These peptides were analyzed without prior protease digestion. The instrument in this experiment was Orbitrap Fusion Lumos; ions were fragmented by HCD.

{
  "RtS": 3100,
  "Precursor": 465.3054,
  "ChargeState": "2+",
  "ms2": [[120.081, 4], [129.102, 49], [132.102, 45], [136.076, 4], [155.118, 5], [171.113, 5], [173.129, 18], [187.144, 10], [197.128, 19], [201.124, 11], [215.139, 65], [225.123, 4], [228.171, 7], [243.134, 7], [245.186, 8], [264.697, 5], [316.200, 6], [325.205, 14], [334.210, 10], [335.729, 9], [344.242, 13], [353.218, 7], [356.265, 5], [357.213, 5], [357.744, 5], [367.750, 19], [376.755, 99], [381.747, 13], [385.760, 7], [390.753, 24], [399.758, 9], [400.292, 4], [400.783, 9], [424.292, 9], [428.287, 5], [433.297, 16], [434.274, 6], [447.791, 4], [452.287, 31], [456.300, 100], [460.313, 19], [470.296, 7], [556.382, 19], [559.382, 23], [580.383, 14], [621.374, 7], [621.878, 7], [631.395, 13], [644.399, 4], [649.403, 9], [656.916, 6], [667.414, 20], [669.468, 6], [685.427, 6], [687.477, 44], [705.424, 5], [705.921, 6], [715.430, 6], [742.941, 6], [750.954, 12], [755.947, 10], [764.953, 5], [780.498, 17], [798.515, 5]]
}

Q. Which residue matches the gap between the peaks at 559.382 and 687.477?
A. Gap 128.095: lysine (K), residue mass 128.095.

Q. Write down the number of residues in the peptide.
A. 8 residues long.

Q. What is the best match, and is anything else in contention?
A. EIKVKSIL
Confidence: 99%
Could also be: none found

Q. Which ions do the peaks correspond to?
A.
y1	132.102
int(SI-CO)	173.129
int(SI)	201.124
a2	215.139
b2-H2O	225.123
int(KV)	228.171
b2	243.134
y2	245.186
b6-H2O²⁺	334.210
y6-NH3²⁺	335.729
y6²⁺	344.242
b3-H2O	353.218
int(KVK)	356.265
b7-H2O²⁺	390.753
b7²⁺	399.758
y7²⁺	400.783
int(VKSI)	428.287
b4-H2O	452.287
precursor-H2O²⁺	456.300
y4	460.313
b4	470.296
y5	559.382
b5-H2O	580.383
b6-H2O	667.414
y6-H2O	669.468
b6	685.427
y6	687.477
b7-H2O	780.498
b7	798.515

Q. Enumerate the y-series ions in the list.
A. y1, y2, y4, y5, y6 and y7.